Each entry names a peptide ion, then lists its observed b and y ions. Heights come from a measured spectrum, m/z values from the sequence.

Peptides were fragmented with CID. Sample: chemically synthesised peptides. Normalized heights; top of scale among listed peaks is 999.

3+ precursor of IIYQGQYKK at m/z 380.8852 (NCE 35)
227.18 320 b2
275.21 10 y2
312.18 30 y5++
438.27 10 y3
457.74 899 y7++
514.28 999 y8++
623.35 60 y5

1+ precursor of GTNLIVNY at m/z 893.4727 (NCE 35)
273.12 20 b3
296.12 50 y2
386.20 190 b4
395.19 30 y3
499.29 709 b5
508.28 90 y4
598.36 999 b6
621.36 40 y5
712.40 450 b7
735.40 40 y6

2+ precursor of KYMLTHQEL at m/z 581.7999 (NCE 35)
261.14 30 y2
292.17 50 b2
370.70 120 y6++
387.70 20 b6++
389.20 70 y3
423.21 50 b3
436.22 10 y7++
451.73 190 b7++
516.25 999 b8++
517.75 30 y8++
526.26 220 y4
536.29 160 b4
627.31 190 y5
637.34 90 b5
740.39 170 y6
774.40 300 b6
871.43 230 y7
902.46 140 b7
1034.50 320 y8

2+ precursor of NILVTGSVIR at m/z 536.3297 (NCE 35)
175.12 50 y1
228.13 340 b2
288.20 50 y2
341.22 460 b3
366.22 20 y7++
387.27 40 y3
422.77 70 y8++
440.29 470 b4
474.30 110 y4
479.31 50 y9++
531.32 260 y5
598.36 70 b6
632.37 699 y6
685.39 30 b7
731.44 639 y7
784.46 40 b8
844.53 999 y8
897.54 70 b9
957.61 20 y9

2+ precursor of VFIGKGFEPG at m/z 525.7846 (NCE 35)
173.09 290 y2
247.14 400 b2
302.13 40 y3
360.23 110 b3
402.72 130 y8++
417.25 20 b4
476.25 50 y9++
488.27 90 b9++
506.22 30 y5
545.34 30 b5
634.32 20 y6
691.34 440 y7
749.43 130 b7
804.43 999 y8
878.48 999 b8
951.49 30 y9

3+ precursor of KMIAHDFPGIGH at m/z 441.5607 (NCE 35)
156.08 90 y1
213.10 90 y2
240.63 300 y5++
260.14 10 b2
291.17 110 b5++
314.17 80 y6++
326.18 30 y3
348.68 270 b6++
383.20 120 y4
422.21 519 b7++
444.26 20 b4
470.74 40 b8++
475.73 100 y9++
480.26 999 y5
499.25 40 b9++
532.27 270 y10++
555.79 40 b10++
581.32 40 b5
584.30 120 b11++
597.79 619 y11++
627.32 200 y6
696.35 70 b6
742.35 130 y7
843.42 60 b7

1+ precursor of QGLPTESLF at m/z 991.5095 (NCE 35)
495.24 20 y4
497.27 20 b5
626.31 90 b6
693.35 999 y6
713.35 60 b7
806.43 90 y7
826.43 290 b8

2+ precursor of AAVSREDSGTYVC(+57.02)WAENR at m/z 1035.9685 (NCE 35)
289.16 20 y2
418.20 30 y3
485.28 70 b5
489.24 50 y4
569.26 30 b11++
614.33 90 b6
671.80 20 y11++
675.32 60 y5
729.35 999 b7
791.85 20 b14++
793.83 20 y13++
816.38 50 b8
835.35 130 y6
871.88 10 y14++
873.41 40 b9
891.89 30 b16++
915.40 30 y15++
934.42 70 y7
948.91 20 b17++
974.45 60 b10
1000.45 50 y17++
1097.48 40 y8
1137.52 50 b11
1198.53 30 y9
1236.59 80 b12
1255.55 60 y10
1342.58 480 y11
1396.62 40 b13
1457.61 60 y12
1582.70 20 b14
1586.65 20 y13
1782.78 40 b16

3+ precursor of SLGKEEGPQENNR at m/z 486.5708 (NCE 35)
201.12 70 b2
379.18 50 y6++
403.20 30 y3
407.69 30 y7++
463.73 20 b9++
528.25 10 b10++
532.25 60 y4
629.29 999 y11++
644.33 20 b6
660.31 10 y5
701.35 20 b7